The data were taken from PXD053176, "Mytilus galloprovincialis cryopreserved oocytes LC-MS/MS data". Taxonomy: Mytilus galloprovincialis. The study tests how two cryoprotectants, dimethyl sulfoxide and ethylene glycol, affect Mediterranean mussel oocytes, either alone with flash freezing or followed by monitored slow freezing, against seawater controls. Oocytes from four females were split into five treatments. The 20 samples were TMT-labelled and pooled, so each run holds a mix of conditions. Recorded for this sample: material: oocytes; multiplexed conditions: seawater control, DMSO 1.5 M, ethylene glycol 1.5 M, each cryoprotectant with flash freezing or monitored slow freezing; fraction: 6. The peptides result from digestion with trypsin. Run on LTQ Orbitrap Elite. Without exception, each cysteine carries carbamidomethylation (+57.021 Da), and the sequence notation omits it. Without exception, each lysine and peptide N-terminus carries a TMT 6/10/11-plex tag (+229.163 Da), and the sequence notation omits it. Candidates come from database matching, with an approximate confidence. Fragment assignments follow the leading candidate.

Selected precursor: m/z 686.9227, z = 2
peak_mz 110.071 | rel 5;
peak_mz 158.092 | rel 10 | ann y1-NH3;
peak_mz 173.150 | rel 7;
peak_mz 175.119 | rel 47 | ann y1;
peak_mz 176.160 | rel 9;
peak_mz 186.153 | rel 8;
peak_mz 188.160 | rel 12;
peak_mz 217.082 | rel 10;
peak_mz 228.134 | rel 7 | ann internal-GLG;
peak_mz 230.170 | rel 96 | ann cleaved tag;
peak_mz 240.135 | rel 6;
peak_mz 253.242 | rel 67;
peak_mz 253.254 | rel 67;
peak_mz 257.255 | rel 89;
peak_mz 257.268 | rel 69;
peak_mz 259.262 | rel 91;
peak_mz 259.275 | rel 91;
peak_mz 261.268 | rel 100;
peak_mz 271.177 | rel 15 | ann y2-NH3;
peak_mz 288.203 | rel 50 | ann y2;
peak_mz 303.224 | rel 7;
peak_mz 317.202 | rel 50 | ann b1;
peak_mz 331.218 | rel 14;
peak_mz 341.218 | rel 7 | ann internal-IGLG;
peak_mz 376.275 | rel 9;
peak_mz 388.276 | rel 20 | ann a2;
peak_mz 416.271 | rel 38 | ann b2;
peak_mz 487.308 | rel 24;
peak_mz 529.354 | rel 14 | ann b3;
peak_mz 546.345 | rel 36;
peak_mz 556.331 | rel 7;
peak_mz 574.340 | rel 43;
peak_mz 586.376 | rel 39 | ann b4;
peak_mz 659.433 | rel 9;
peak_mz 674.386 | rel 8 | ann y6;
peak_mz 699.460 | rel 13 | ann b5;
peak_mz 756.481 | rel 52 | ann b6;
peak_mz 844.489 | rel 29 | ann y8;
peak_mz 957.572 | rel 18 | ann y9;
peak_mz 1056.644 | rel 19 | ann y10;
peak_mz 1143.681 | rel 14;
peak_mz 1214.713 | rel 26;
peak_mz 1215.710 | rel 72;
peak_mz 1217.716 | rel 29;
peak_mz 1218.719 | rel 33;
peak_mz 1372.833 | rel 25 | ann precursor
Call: SVIGLGLSEIR (0.99)
Modified residues: only the fixed ones
Calculated mass: 1371.8289 Da
Mass error: +1.5 ppm
Matched intensity: 37%
Backbone bonds with an ion: 8 of 10
Protein: Mab-21-like HhH/H2TH-like domain-containing protein (MGAL_10B012060, A0A8B6H2G5)
Position in protein: 518-528
Observed mass: 1371.831 Da